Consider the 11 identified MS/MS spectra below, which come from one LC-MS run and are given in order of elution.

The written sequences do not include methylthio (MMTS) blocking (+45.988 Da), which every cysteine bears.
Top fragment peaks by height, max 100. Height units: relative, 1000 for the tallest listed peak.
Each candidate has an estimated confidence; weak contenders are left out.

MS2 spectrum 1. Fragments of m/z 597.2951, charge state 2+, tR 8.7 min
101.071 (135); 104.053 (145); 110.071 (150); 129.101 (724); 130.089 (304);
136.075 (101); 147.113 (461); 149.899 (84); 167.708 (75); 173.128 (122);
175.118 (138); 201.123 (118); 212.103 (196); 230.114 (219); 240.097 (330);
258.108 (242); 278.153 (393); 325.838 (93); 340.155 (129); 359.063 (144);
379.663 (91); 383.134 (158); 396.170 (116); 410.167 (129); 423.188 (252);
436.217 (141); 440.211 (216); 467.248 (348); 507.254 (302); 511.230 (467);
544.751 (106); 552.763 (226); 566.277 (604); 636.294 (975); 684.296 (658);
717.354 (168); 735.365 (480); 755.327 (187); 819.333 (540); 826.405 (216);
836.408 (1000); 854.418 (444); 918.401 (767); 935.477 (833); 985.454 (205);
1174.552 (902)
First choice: QEVTVEASSSR as its M+1 isotope (prob. 99%)
PTMs: none
Elemental formula: C47H81N15O21
Calculated mass: 1191.5731 Da
Bond coverage: 7 of 10
From protein: Complement C3-like isoform X1 (C3, A0AAD8CN44)
Position in protein: 886-896
Observed mass: 1192.576 Da (M+1 peak)
Peak annotations:
101.07	a1
175.12	y1
230.11	a2
240.10	b2-18
258.11	b2
340.16	b3-17
436.22	y4
440.21	b4-18
507.25	y5
636.29	y6
717.35	y7-18
735.37	y7
836.41	y8
935.48	y9

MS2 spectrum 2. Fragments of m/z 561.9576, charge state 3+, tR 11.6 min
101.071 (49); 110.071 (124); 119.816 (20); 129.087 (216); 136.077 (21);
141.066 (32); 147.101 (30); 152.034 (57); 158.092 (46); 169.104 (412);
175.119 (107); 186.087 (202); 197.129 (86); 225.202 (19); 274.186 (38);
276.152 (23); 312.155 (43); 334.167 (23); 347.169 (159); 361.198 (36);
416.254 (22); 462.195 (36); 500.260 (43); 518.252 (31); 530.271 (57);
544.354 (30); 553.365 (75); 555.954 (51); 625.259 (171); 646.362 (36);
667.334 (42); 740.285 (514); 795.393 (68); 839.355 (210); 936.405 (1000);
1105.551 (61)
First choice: RFPEHQLEKDEVR as its M+1 isotope (prob. 95%)
PTMs: none
Elemental formula: C73H115N23O23
Calculated mass: 1681.8536 Da
Bond coverage: 7 of 12
Observed mass: 1682.851 Da (M+1 peak)
Peak annotations:
101.07	Q immonium
110.07	H immonium
158.09	y1-17
175.12	y1
274.19	y2
334.17	b5^2
500.26	y8-17^2
518.25	y4
530.27	b4
555.95	prec-17^3
646.36	y5
667.33	b5
795.39	b6

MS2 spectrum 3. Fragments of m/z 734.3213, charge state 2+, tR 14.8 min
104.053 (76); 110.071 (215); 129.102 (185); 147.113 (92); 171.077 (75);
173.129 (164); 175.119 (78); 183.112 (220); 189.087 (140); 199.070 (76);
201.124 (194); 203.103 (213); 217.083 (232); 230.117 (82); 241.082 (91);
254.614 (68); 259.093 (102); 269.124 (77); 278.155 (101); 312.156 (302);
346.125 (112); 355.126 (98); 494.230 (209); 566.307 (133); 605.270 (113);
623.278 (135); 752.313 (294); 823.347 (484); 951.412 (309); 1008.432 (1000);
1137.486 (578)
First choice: LSEEGGAAEESEMK as its M+1 isotope (prob. 99%)
PTMs: none
Elemental formula: C58H95N15O27S
Calculated mass: 1465.6243 Da
Bond coverage: 10 of 13
From protein: Methylosome subunit pICln (CLNS1A, A0AAD8CHI4)
Position in protein: 96-109
Observed mass: 1466.628 Da (M+1 peak)
Peak annotations:
104.05	M immonium
129.10	y1-18
147.11	y1
173.13	a2
183.11	b2-18
189.09	int(SE-28)
199.07	int(SE-18)
201.12	b2
217.08	int(SE)
241.08	int(EE-18)
259.09	int(EE)
278.16	y2
312.16	b3-18
346.13	int(SEE)
494.23	y4
605.27	y5-18
623.28	y5
752.31	y6
823.35	y7
951.41	y9
1008.43	y10
1137.49	y11

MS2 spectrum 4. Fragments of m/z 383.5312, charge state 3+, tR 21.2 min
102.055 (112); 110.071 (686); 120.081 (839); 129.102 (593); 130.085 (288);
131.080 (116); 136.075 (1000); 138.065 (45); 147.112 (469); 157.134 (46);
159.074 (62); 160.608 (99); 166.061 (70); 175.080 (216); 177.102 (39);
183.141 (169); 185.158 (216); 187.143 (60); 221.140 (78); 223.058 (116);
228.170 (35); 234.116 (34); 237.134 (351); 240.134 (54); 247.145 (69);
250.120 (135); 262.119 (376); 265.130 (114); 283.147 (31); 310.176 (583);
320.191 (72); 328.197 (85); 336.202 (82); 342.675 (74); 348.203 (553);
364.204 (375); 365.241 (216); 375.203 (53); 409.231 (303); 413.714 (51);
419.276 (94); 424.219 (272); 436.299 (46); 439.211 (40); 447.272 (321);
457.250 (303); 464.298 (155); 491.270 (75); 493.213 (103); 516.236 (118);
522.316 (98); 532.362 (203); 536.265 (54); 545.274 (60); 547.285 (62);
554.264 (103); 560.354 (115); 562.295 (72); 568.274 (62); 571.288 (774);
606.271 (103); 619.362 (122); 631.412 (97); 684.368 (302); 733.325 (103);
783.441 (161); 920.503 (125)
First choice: KQAYAEFYK as its M+1 isotope (prob. 99%)
PTMs: none
Elemental formula: C55H78N12O15
Calculated mass: 1146.5710 Da
Bond coverage: 6 of 8
From protein: Cytochrome c oxidase subunit 6C (EOD39_18988, A0A444UZE7)
Position in protein: 46-54
Observed mass: 1147.572 Da (M+1 peak)
Peak annotations:
102.06	E immonium
120.08	b2-18^2
129.10	y1-18
130.09	y1-17
136.08	Y immonium
147.11	y1
240.13	b2-17
310.18	y2
328.20	b3
457.25	y3
491.27	b4
545.27	b5-17
562.30	b5
568.27	y4-18

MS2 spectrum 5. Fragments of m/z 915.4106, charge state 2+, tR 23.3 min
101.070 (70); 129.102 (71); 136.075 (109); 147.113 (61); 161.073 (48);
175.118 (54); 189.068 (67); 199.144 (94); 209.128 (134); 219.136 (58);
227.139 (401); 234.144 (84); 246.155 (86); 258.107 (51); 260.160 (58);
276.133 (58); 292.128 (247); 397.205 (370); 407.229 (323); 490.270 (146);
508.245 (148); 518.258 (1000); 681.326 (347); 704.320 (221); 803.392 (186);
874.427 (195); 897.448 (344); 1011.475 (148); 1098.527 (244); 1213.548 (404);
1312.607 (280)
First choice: GMEQAVDSHAVAEEEAR as its M+1 isotope (prob. 99%)
PTMs: none
Elemental formula: C73H117N23O30S
Calculated mass: 1827.8057 Da
Bond coverage: 10 of 16
From protein: MICOS complex subunit MIC60 (EOD39_4809, A0A444UGM6)
Position in protein: 235-251
Observed mass: 1828.807 Da (M+1 peak)
Peak annotations:
101.07	Q immonium
161.07	a2
175.12	y1
189.07	b2
246.16	y2
704.32	y6
803.39	y7
874.43	y8
1011.48	y9
1098.53	y10
1213.55	y11
1312.61	y12

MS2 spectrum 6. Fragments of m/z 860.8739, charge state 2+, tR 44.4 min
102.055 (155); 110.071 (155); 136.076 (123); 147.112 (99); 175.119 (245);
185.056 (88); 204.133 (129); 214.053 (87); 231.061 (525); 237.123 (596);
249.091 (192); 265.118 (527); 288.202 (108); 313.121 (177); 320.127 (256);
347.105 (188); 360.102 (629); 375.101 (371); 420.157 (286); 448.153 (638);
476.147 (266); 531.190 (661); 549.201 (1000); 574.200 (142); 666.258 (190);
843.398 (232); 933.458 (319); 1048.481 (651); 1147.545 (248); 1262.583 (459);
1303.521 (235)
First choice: DDEVDVDGTVEDDLGK (prob. 99%)
PTMs: none
Elemental formula: C69H109N17O34
Calculated mass: 1719.7323 Da
Bond coverage: 8 of 15
From protein: Endoplasmin (EOD39_4574, A0A444UI11)
Position in protein: 4-19
Observed mass: 1719.733 Da
Peak annotations:
102.06	E immonium
147.11	y1
204.13	y2
231.06	b2
360.10	b3
574.20	b5
933.46	y9
1048.48	y10
1147.55	y11
1262.58	y12

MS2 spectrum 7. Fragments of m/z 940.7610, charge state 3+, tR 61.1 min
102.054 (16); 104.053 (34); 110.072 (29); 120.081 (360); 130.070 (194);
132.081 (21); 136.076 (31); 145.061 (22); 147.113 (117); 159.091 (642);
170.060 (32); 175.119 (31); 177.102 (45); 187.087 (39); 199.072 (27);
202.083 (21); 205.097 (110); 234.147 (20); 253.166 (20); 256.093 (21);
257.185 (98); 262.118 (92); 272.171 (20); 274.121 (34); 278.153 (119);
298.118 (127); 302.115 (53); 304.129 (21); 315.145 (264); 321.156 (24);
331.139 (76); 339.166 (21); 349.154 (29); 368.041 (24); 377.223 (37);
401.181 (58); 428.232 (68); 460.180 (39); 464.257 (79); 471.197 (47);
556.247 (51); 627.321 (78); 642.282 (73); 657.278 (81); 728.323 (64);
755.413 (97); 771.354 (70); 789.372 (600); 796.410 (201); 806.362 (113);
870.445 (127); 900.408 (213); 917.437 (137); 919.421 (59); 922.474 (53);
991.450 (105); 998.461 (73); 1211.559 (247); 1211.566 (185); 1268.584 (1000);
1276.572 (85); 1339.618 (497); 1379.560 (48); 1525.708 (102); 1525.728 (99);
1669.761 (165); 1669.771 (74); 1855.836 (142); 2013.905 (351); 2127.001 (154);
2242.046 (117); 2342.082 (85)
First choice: FGGSETNLGTWGSWAGPEDDKYSVMK as its M+1 isotope (prob. 99%)
PTMs: none
Elemental formula: C125H179N31O42S
Calculated mass: 2818.2545 Da
Bond coverage: 19 of 25
From protein: Glucosidase 2 subunit beta (PRKCSH, A0AAD8CLY4)
Position in protein: 463-488
Observed mass: 2819.261 Da (M+1 peak)
Peak annotations:
102.05	E immonium
104.05	M immonium
120.08	F immonium
136.08	Y immonium
145.06	int(GS)
147.11	y1
159.09	W immonium
177.10	a2
187.09	b2-18
202.08	int(GGS)
205.10	b2
262.12	b3
274.12	int(SW)
278.15	y2
315.15	int(WAG)
321.16	a4
331.14	b4-18
349.15	b4
377.22	y3
460.18	b5-18
464.26	y4
627.32	y5
755.41	y6
806.36	b8
870.45	y7
919.42	y16-18^2
998.46	y18-18^2
1211.56	y10
1268.58	y11
1276.57	b13-18
1339.62	y12
1525.71	y13
1669.76	y15
1855.84	y16
2013.91	y18
2127.00	y19
2342.08	y21

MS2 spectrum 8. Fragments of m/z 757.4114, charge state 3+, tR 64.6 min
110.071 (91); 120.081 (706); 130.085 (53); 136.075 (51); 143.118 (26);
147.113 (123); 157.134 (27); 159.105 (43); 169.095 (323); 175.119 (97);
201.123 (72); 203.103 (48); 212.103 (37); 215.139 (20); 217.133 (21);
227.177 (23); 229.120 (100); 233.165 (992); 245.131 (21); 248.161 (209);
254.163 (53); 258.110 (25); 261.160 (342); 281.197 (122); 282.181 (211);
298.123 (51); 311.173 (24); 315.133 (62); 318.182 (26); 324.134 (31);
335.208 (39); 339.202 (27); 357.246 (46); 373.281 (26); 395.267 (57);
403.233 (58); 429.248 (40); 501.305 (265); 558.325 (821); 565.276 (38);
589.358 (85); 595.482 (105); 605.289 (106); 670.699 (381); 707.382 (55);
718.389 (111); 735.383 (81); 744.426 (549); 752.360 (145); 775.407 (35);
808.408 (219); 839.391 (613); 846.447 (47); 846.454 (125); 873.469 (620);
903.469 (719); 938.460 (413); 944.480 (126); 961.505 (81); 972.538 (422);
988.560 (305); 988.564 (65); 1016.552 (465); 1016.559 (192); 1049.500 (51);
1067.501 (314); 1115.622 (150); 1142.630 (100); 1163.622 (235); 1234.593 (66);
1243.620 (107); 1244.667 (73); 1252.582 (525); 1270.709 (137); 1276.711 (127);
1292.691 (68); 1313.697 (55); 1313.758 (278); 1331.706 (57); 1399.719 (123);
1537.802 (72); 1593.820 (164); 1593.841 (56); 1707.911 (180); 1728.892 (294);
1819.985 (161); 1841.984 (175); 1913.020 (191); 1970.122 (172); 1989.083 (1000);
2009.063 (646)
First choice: LFPAILGHEGAGIVESVGPGVTK, carrying a sodium ion in place of a proton (+21.982 Da) at an undetermined site (prob. 90%)
From protein: S-(hydroxymethyl)glutathione dehydrogenase (AOXY_G468, A0AAD8LVE2)
Position in protein: 62-84
Observed mass: 2269.212 Da
Peak annotations:
110.07	H immonium
120.08	F immonium
130.09	y1-17
147.11	y1
212.10	int(GPG)
233.17	a2
248.16	y2
261.16	b2
282.18	int(PAI)
311.17	int(VGPG)
395.27	int(PAIL)
429.25	b4
501.31	y5
558.33	y6
744.43	y8
808.41	y17^2
873.47	y9
972.54	y10
1270.71	y14
1728.89	y18
1841.98	y19
1913.02	y20

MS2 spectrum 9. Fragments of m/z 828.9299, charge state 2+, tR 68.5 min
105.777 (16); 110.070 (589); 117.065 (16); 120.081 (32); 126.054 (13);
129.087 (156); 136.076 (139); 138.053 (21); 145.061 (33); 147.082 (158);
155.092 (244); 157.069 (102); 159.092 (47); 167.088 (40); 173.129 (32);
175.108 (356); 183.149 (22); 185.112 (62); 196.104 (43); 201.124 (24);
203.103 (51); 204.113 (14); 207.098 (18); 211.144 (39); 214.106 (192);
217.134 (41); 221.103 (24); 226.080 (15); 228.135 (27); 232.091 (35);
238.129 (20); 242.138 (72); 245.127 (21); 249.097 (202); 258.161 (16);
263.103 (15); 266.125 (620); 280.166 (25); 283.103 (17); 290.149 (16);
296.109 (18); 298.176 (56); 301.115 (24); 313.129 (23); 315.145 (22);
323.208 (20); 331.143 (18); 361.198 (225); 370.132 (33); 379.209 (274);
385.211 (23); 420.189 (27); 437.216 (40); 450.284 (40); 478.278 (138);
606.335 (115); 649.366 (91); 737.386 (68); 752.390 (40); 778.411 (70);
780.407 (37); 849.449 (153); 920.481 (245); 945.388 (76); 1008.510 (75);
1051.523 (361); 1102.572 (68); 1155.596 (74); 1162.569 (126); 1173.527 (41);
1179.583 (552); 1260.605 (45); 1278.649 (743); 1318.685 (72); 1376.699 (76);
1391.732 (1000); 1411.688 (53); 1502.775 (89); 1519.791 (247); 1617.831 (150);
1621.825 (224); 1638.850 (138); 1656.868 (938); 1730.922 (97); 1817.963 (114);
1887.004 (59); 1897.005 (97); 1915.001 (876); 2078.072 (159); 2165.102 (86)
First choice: HQIVQMAAELVFDR (prob. 99%)
PTMs: none
Elemental formula: C73H117N21O21S
Calculated mass: 1655.8454 Da
Bond coverage: 11 of 13
Observed mass: 1655.845 Da
Peak annotations:
110.07	H immonium
120.08	F immonium
228.14	int(VQ)
238.13	a2
249.10	b2-17
263.10	int(FD)
266.13	b2
290.15	y2
331.14	int(QMA)
361.20	b3-18
379.21	b3
385.21	int(AAEL)
420.19	y3-17
437.22	y3
450.28	a4
478.28	b4
606.34	b5
649.37	y5
778.41	y6
849.45	y7
920.48	y8
1051.52	y9
1162.57	y10-17
1179.58	y10
1278.65	y11
1391.73	y12
1502.78	y13-17
1519.79	y13

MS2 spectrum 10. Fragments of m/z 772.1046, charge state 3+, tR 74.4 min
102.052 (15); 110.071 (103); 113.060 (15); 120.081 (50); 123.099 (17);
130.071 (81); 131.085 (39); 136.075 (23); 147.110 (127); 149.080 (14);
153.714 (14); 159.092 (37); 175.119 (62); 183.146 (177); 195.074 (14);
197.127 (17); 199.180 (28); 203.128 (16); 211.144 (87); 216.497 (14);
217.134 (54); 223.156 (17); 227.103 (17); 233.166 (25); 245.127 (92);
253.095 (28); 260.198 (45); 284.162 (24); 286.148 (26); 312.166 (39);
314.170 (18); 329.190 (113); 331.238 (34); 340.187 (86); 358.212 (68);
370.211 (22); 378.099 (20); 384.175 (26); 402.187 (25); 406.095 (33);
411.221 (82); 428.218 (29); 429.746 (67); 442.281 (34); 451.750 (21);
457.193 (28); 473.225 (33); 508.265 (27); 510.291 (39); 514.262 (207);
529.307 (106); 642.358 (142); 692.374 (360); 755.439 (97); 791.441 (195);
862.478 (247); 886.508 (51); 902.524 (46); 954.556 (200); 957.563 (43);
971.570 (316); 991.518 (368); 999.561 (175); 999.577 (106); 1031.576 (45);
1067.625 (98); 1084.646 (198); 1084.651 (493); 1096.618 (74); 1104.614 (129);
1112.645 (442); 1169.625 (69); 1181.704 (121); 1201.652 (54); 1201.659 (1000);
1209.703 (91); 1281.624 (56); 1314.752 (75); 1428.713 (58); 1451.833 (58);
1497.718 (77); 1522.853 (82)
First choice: RELDKPFLLPIEAVYSIPGR as its M+1 isotope (prob. 99%)
PTMs: none
Elemental formula: C108H173N27O29
Calculated mass: 2312.2893 Da
Bond coverage: 15 of 19
Observed mass: 2313.292 Da (M+1 peak)
Peak annotations:
120.08	F immonium
136.08	Y immonium
175.12	y1
211.14	int(LP)
217.13	int(PF-28)
245.13	int(PF)
286.15	b2
312.17	y3-17
314.17	int(IEA)
329.19	y3
340.19	int(PIE)
358.21	int(PFL)
370.21	b6^2
411.22	int(PIEA)
442.28	y4
510.29	int(PIEAV)
514.26	b4
529.31	y5
642.36	b5
692.37	y6
791.44	y7
862.48	y8
971.57	a8
991.52	y9
999.56	b8
1084.65	a9
1104.61	y10
1112.65	b9
1181.70	a10
1201.66	y11
1209.70	b10
1314.75	y12
1451.83	b12
1522.85	b13

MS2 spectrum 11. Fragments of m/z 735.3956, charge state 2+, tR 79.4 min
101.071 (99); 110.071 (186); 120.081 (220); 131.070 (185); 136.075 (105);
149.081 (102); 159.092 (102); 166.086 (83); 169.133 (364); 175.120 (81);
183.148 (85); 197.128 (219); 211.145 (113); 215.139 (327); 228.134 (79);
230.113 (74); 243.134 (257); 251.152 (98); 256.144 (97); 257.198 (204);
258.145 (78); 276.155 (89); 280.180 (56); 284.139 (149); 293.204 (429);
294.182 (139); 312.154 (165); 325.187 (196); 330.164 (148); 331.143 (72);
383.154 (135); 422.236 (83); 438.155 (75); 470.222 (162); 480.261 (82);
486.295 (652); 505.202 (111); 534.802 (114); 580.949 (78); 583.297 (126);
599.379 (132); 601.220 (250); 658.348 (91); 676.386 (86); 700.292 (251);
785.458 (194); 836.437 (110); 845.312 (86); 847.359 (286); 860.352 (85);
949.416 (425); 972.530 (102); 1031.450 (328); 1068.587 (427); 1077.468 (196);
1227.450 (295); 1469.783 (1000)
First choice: IESAPWWLPIEK as its M+1 isotope (prob. 99%)
PTMs: none
Elemental formula: C72H105N15O18
Calculated mass: 1467.7762 Da
Bond coverage: 7 of 11
Observed mass: 1468.777 Da (M+1 peak)
Peak annotations:
159.09	W immonium
215.14	a2
243.13	b2
258.15	y2-18
276.16	y2
312.15	b3-18
330.16	b3
470.22	int(PWW)
486.30	y4
534.80	y8^2
599.38	y5
785.46	y6
1068.59	y8

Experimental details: The sample derives from Acipenser baerii. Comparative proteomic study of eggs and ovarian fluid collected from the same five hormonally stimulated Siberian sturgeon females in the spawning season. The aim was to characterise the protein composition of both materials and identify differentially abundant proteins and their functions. Egg proteins extracted in urea/CHAPS lysis buffer; FASP digestion with TCEP/MMTS and trypsin; Evosep One 88 min gradient on C18 AQ column; Orbitrap Exploris 480 data-dependent acquisition, top 40, HCD NCE 30%. The sample was digested using trypsin. The measurements were made on Orbitrap Exploris 480.